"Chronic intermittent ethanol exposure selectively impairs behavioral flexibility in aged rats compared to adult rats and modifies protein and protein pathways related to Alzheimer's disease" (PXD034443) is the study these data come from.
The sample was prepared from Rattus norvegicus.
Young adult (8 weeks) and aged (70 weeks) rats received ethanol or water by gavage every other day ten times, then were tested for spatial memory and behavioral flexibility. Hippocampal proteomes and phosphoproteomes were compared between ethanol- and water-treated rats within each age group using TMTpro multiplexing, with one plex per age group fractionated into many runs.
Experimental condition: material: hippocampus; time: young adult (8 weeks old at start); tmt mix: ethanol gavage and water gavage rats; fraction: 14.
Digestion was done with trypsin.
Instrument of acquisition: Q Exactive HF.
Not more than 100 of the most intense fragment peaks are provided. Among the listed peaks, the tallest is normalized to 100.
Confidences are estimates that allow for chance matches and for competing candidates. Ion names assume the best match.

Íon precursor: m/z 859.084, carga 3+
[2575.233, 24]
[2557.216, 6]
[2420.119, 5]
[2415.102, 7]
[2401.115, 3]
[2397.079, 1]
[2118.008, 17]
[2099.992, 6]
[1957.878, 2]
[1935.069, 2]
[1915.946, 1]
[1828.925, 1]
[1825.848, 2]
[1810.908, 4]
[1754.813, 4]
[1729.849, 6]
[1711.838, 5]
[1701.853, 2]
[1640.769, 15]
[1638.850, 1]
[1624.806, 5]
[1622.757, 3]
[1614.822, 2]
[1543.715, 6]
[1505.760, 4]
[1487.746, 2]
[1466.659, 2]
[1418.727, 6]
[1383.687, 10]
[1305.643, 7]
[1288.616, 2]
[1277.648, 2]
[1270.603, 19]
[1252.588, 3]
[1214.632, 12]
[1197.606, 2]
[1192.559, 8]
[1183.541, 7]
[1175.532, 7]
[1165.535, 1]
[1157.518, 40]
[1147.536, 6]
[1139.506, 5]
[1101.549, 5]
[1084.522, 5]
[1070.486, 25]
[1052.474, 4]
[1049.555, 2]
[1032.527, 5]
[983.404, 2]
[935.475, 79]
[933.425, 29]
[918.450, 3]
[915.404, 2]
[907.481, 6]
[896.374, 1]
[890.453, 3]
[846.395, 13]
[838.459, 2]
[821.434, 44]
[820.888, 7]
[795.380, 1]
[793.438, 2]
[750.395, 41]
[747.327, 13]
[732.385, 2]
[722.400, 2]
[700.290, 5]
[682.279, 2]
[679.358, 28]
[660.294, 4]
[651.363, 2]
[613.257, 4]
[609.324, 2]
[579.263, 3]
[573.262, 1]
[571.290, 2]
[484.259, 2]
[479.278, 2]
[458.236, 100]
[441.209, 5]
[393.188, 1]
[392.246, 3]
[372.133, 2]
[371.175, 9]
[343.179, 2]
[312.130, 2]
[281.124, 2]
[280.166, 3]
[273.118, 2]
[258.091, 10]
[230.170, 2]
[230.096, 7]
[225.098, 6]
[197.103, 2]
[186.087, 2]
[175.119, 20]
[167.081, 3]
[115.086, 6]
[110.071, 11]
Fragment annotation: 458.236 [y4]; 935.475 [b7]; 821.434 [b6]; 750.395 [b5]; 1157.518 [y11]; 933.425 [y9]; 679.358 [b4]; 1070.486 [y10]; 2575.233 [parent]; 175.119 [y1]; 1270.603 [y12]; 2118.008 [b18]; 1640.769 [y15]; 747.327 [y7]; 846.395 [y8]; 110.071 [immonium H]; 258.091 [PC[Carbamidomethyl] internal]; 1383.687 [y13]; 371.175 [PC[Carbamidomethyl]L internal]; 1192.559 [b9]; 820.888 [y15²⁺]; 230.096 [PC[Carbamidomethyl]-CO internal]; 1305.643 [b10]; 1175.532 [b9-NH3]; 1729.849 [b14]; 225.098 [SH internal]; 907.481 [a7]; 2099.992 [b18-H2O]; 1418.727 [b11]; 1543.715 [y14]; 1032.527 [b8]; 1139.506 [y11-H2O]; 441.209 [y4-NH3]; 1711.838 [b14-H2O]; 1624.806 [b13-H2O]; 1754.813 [y16]; 1052.474 [y10-H2O]; 1810.908 [b15-H2O]; 1505.760 [b12]; 660.294 [y6]; 1622.757 [y15-H2O]; 918.450 [b7-NH3]; 392.246 [b1]; 2401.115 [b21]; 1252.588 [y12-H2O]; 579.263 [y11²⁺]; 1701.853 [a14]; 484.259 [PC[Carbamidomethyl]LI internal]; 722.400 [a5]; 1288.616 [b10-NH3]; 1487.746 [b12-H2O]; 793.438 [a6]; 1825.848 [y17]; 273.118 [y2-NH3]; 186.087 [AN internal]; 312.130 [SHS internal]; 197.103 [SH-CO internal]; 732.385 [b5-H2O]; 571.290 [PC[Carbamidomethyl]LIS internal]; 372.133 [NPC[Carbamidomethyl] internal]; 479.278 [b2]; 651.363 [a4]; 1277.648 [a10]; 1828.925 [b15]; 1915.946 [b16]; 573.262 [y5]
Putative peptide: [TMTpro]-SSEAAANPC[Carbamidomethyl]LISHSVSSDPADR (99%)
Formula: C99[13C]7H172N30[15N]2O40S | Calculated mass: 2574.2305 Da | Share of listed intensity explained: 87% | Protein match: TBC1 domain family member 24 (Tbc1d24, A0A0G2K5B0) | Precursor neutral mass: 2574.230 Da